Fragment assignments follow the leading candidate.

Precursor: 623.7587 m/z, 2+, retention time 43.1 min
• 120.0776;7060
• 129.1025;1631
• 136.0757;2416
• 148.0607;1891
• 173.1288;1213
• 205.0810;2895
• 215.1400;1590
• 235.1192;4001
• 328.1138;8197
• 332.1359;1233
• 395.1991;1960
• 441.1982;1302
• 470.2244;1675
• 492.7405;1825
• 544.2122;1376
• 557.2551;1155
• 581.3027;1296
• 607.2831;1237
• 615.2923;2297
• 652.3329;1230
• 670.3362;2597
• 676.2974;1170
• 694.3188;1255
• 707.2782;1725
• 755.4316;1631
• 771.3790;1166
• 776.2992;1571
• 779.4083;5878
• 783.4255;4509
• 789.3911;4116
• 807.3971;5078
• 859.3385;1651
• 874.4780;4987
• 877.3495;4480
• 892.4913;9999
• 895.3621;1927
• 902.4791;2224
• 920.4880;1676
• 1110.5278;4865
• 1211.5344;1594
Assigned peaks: y1 at 148.0607, y2 at 205.0810, b5 at 544.2122, b6 at 707.2782, b8 at 895.3621, b7-H2O at 776.2992, b8-H2O at 877.3495, imm. Y at 136.0757
Proposed sequence: HFDGSYSTFGE
Confidence: very high
Mass error: +7.2 ppm
Matched intensity: 16%
Cleavages seen: 5 of 10
Protein match: Alpha-2-macroglobulin (A2M, Q7SIH1)
Position in protein: 1057-1067
Precursor neutral mass: 1245.503 Da

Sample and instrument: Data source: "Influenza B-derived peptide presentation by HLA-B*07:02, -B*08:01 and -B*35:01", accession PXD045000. The sample material stems from Homo sapiens. Conditions of this sample: strain: C1R.B*35:01; material: B-lymphoblastoid cells; genotype: transfected with HLA-B*35:01; treatment: uninfected; extract: HLA class I peptides immunopurified with W6/32 antibody; fraction: pool 5. The workflow contained no protease digestion step. Measured on Q Exactive.